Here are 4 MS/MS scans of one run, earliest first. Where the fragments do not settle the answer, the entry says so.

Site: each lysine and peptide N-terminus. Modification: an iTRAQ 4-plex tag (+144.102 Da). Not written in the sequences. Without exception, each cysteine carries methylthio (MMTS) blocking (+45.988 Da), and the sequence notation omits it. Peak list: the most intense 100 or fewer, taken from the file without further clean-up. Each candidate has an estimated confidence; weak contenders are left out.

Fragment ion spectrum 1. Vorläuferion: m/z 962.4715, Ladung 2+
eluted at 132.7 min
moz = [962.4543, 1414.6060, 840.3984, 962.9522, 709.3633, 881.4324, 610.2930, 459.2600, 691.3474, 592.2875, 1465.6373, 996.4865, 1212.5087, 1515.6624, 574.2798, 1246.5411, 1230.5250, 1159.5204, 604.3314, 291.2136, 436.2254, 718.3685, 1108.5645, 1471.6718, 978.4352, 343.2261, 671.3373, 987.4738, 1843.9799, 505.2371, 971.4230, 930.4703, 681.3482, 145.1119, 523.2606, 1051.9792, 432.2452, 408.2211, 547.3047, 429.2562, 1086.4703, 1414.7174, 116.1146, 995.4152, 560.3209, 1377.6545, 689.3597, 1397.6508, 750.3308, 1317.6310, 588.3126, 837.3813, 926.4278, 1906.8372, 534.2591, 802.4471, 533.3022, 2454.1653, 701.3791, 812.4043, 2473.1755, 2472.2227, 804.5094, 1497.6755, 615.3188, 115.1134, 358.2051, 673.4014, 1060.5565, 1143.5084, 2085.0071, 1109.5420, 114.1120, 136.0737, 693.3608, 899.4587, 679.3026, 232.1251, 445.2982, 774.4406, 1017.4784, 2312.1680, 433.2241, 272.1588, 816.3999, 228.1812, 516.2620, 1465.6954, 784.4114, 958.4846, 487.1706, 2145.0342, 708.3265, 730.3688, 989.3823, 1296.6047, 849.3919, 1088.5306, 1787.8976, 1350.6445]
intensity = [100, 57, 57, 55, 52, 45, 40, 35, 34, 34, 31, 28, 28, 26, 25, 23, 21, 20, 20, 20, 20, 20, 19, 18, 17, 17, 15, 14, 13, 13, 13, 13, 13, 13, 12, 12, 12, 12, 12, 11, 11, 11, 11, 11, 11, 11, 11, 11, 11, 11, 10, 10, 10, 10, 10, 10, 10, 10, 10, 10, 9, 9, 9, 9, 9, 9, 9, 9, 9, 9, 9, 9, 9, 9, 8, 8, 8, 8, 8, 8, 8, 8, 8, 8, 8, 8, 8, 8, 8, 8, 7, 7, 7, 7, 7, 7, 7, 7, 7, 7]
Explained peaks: no ion series assigned
Candidate peptides: unknown

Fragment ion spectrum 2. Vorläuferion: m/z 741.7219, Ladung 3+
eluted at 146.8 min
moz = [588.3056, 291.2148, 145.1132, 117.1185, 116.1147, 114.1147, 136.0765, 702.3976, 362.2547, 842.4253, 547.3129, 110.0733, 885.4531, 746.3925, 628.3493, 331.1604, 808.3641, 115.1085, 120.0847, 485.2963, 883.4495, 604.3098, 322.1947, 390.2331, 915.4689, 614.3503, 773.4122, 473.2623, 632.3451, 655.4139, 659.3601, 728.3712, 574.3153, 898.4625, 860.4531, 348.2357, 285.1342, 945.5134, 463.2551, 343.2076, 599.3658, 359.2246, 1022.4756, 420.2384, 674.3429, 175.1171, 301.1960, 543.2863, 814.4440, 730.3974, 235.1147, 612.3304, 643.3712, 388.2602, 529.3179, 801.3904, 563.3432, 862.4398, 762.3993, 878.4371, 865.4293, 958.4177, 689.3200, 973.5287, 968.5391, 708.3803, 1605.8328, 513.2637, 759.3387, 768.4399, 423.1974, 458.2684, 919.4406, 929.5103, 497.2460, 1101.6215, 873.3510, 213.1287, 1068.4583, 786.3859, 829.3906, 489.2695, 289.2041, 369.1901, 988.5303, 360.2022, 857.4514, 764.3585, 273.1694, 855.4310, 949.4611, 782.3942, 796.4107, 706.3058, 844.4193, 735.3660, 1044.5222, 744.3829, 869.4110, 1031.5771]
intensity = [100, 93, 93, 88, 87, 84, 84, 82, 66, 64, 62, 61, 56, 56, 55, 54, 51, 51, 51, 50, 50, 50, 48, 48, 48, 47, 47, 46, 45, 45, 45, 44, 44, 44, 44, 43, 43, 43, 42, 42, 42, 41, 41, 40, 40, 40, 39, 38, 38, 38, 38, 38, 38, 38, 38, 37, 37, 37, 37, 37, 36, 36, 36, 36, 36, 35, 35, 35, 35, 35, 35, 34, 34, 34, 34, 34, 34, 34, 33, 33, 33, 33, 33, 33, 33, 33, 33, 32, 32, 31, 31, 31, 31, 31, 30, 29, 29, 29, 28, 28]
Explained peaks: 175.1171 -> y1+ +R | 988.5303 -> y9+ | 1101.6215 -> y10+ +L | 420.2384 -> b2+ +FQ | 659.3601 -> b5+ +PAA | 773.4122 -> b7+ +GG | 860.4531 -> b8+ +S | 973.5287 -> b9+ +L | 842.4253 -> b8-H2O+ | 114.1147 -> reporter ion | 115.1085 -> reporter ion | 116.1147 -> reporter ion | 117.1185 -> reporter ion
Candidate peptides: {"FQPAAGGSLCLNTALATELR": "tentative"}

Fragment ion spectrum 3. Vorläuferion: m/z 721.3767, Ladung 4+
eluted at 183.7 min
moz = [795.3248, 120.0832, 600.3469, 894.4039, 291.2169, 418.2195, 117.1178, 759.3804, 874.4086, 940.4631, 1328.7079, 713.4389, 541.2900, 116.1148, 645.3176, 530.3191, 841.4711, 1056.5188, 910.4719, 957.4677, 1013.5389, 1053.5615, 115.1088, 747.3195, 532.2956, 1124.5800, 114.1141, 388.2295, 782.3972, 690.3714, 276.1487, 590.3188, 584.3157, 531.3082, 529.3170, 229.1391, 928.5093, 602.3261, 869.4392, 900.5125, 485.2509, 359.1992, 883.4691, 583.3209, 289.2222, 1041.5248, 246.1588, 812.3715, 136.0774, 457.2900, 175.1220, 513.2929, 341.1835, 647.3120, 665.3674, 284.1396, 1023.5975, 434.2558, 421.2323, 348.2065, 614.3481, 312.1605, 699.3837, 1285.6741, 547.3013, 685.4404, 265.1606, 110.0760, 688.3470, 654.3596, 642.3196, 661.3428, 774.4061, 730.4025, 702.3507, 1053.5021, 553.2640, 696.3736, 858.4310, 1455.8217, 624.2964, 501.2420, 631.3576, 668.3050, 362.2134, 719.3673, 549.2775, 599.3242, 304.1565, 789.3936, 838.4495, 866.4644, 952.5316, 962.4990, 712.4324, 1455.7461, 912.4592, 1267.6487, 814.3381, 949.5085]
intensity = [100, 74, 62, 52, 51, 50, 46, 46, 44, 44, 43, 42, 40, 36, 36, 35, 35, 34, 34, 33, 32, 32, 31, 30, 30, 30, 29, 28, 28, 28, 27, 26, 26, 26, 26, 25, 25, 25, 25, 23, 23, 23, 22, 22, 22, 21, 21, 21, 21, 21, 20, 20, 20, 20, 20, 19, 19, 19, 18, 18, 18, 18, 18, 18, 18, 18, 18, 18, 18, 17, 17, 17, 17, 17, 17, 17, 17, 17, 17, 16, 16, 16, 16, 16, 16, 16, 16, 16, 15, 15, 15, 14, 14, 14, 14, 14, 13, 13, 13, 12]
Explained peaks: 175.1220 -> y1+ +R | 530.3191 -> y4+ +LEI | 782.3972 -> y6+ +HD | 869.4392 -> y7+ +S | 940.4631 -> y8+ +A | 1053.5615 -> y9+ +L | 1124.5800 -> y10+ +A | 1328.7079 -> y12+ +GF | 529.3170 -> b3+ +RLD | 265.1606 -> b3++ | 600.3469 -> b4+ +A | 713.4389 -> b5+ +I | 928.5093 -> b7+ +QS | 1285.6741 -> b10+ +LED | 513.2929 -> y4-NH3+ | 912.4592 -> y17-H2O++ | 583.3209 -> b4-NH3+ | 1023.5975 -> b8-H2O+ | 1267.6487 -> b10-H2O+ | 685.4404 -> a5+ | 120.0832 -> Imm-F | 114.1141 -> reporter ion | 115.1088 -> reporter ion | 116.1148 -> reporter ion | 117.1178 -> reporter ion
Candidate peptides: {"RLDAIQSLEDLGVGFALASHDLEIR": "leaning"}

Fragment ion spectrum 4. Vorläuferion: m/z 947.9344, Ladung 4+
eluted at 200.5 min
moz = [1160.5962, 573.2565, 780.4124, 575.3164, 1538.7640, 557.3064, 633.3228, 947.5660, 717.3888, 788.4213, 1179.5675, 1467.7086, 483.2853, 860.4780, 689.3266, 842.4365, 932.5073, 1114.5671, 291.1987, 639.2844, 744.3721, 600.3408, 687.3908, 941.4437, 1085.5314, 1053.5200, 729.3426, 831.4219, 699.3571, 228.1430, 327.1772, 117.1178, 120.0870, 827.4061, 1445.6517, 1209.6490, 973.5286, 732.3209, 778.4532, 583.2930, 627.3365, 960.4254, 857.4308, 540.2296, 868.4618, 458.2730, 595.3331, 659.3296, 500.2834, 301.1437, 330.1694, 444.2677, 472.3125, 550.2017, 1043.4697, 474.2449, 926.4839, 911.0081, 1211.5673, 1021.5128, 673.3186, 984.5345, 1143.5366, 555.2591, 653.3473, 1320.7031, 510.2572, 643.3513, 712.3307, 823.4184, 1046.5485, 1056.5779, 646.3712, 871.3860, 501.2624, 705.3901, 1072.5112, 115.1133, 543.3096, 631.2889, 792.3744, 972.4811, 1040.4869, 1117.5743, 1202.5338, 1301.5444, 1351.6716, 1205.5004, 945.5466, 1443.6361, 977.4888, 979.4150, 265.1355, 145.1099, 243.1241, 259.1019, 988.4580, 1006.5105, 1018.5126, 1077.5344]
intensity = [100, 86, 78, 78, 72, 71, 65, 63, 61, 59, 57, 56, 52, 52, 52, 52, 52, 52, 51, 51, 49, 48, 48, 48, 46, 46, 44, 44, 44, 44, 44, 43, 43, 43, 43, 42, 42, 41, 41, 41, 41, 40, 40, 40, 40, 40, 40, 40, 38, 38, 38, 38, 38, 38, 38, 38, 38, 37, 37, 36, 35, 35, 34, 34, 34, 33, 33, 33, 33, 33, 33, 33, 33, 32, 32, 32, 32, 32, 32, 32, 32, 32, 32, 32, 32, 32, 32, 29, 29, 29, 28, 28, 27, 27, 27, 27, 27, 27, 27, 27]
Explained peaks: no ion series assigned
Candidate peptides: unidentified

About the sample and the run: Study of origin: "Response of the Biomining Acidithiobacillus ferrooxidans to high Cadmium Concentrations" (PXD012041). Organism of origin: Acidithiobacillus ferrooxidans ATCC 53993. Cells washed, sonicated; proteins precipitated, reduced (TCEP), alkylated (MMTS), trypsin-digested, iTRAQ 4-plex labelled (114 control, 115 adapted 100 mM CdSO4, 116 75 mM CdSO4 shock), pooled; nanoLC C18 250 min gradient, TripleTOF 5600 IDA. The sample: strain: ATCC 53993; material: cells; itraq mix: control (114), adapted to 100 mM CdSO4 (115), 60 min shock in 75 mM CdSO4 (116). Proteins were proteolysed with trypsin. Instrument used: TripleTOF 5600.